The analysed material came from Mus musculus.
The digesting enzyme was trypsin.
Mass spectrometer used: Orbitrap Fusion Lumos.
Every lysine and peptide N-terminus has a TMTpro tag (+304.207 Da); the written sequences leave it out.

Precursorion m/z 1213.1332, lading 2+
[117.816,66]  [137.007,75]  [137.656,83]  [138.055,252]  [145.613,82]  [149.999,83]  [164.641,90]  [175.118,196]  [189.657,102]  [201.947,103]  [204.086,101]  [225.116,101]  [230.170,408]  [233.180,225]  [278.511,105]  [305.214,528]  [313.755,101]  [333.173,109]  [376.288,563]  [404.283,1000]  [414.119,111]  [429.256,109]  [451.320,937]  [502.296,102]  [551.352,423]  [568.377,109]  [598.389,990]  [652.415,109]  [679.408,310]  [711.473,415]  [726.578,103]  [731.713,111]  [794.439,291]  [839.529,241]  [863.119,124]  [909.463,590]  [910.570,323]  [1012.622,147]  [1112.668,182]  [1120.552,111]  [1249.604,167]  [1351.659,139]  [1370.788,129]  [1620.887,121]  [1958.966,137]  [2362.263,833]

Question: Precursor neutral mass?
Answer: In daltons, 2424.252, from (m/z − 1.00728) × 2.

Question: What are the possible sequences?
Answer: VFQDDM[+15.9949]QETTAQIFK
Match probability: 99%

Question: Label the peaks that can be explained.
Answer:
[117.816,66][?]  [137.007,75][?]  [137.656,83][?]  [138.055,252][?]  [145.613,82][?]  [149.999,83][?]  [164.641,90][?]  [175.118,196][?]  [189.657,102][?]  [201.947,103][?]  [204.086,101][?]  [225.116,101][?]  [230.170,408][?]  [233.180,225][?]  [278.511,105][?]  [305.214,528][intact tag]  [313.755,101][?]  [333.173,109][?]  [376.288,563][a1]  [404.283,1000][b1]  [414.119,111][?]  [429.256,109][?]  [451.320,937][y1]  [502.296,102][?]  [551.352,423][b2]  [568.377,109][?]  [598.389,990][y2]  [652.415,109][?]  [679.408,310][b3]  [711.473,415][y3]  [726.578,103][?]  [731.713,111][?]  [794.439,291][b4]  [839.529,241][y4]  [863.119,124][?]  [909.463,590][b5]  [910.570,323][y5]  [1012.622,147][?]  [1112.668,182][y7]  [1120.552,111][?]  [1249.604,167][b8-CH4SO]  [1351.659,139][?]  [1370.788,129][?]  [1620.887,121][?]  [1958.966,137][?]  [2362.263,833][?]

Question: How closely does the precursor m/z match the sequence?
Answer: The calculated m/z is 1213.1319, so the error is +1.1 ppm.